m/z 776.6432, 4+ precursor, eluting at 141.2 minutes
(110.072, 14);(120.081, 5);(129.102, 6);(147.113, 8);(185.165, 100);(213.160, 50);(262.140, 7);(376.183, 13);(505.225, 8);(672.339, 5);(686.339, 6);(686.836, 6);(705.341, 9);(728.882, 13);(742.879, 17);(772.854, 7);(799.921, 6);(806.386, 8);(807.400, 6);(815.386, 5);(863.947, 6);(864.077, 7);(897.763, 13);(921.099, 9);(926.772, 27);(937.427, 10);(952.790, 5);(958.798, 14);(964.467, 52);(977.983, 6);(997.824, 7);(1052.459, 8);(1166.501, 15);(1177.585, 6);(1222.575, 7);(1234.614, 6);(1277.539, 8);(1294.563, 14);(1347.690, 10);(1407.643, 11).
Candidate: LVLSTFSNIREELGHLQNDMTSLENDK
Reliability: near certain, 99%
Could also be: none in contention
Precursor error: +4.7 ppm; Explained intensity: 75%; Bonds covered: 16 of 26; Source protein: Protein POF1B (POF1B, Q8WVV4); Position in protein: 330-356; Protein's organism: Homo sapiens
Interpreted peaks: 110.072 = imm H | 120.081 = imm F | 129.102 = y1-H2O | 147.113 = y1 | 185.165 = a2 | 213.160 = b2 | 262.140 = y2 | 376.183 = y3 | 505.225 = y4 | 705.341 = y6 | 772.854 = y13++ | 806.386 = y7 | 864.077 = y22+++ | 897.763 = y23+++ | 926.772 = y24+++ | 937.427 = y8 | 964.467 = y25+++ | 1052.459 = y9 | 1166.501 = y10 | 1234.614 = b22-H2O++ | 1277.539 = y11-NH3 | 1294.563 = y11 | 1407.643 = y12

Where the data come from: The biological material was derived from Homo sapiens. Experimental condition: material: stimulated saliva; extract: LysC and trypsin digest; method: nano-LC C18 reversed phase, Q Exactive HF, top12 DDA HCD. Digested with trypsin. Ion dissociation was performed by HCD.